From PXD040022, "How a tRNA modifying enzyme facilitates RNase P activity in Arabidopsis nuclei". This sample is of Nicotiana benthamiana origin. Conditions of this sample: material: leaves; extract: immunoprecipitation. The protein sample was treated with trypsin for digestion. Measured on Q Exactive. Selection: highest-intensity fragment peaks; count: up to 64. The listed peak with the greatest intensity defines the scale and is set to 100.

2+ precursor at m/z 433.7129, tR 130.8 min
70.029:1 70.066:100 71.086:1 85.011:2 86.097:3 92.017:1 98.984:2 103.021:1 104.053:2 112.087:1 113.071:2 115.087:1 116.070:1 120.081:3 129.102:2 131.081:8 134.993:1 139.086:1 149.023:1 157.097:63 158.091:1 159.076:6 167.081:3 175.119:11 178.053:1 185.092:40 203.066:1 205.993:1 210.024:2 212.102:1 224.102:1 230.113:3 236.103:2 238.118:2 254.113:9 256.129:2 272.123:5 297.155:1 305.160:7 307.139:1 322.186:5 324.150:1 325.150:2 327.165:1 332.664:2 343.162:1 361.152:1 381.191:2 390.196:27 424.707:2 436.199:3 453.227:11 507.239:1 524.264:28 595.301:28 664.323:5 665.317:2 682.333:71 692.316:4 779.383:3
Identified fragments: y(1) +R 175.119, y(4) +YWA 595.301, y(5) +S 682.333, y(6) +P 779.383, y(6)²⁺ 390.196, b(2) +SP 185.092, b(3) +S 272.123, b(6) +YWA 692.316, y(1)-NH3 158.091, y(5)-H2O 664.323, y(5)-NH3 665.317, y(5)-H2O²⁺ 332.664, y(6)-H2O²⁺ 381.191, b(2)-H2O 167.081, b(3)-H2O 254.113, a(2) 157.097, precursor-H2O²⁺ 424.707, immonium P 70.066, immonium R-NH3 112.087
Rank 1: SPSYWAR
Reliability: leaning, 80%
Alternatives: n/a
Measured neutral mass: 865.411 Da